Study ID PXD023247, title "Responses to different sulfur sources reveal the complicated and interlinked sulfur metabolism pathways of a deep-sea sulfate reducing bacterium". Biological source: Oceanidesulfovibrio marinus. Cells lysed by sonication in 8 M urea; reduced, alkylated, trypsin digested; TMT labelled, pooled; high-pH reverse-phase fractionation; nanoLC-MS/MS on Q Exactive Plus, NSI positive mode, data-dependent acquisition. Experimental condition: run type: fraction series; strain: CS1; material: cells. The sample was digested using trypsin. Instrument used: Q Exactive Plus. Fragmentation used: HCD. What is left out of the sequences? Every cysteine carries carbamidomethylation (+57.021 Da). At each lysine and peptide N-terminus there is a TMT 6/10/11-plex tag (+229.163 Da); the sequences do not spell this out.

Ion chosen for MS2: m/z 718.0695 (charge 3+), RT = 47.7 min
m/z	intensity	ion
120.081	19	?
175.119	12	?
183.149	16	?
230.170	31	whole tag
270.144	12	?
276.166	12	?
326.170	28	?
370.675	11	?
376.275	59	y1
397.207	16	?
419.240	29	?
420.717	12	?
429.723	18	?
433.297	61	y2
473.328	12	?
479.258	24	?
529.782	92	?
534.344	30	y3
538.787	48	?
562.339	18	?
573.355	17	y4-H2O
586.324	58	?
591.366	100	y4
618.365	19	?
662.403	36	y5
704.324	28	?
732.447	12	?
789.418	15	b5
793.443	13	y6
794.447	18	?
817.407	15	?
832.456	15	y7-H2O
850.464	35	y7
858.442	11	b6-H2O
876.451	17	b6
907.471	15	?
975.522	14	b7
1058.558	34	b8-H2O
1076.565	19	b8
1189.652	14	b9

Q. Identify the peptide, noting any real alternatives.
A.
1. LSEETSVTLIGMAGTGK 0.99

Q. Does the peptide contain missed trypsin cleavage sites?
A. No missed sites.

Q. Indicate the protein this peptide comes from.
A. Shikimate kinase (aroK, A0A6P1ZQM2), residues 12 to 28.

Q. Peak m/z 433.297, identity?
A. Peak at m/z 433.297, assigned y2: the last 2 residues (GK), charge 1+.

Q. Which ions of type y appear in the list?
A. y1, y2, y3, y4, y5, y6 and y7.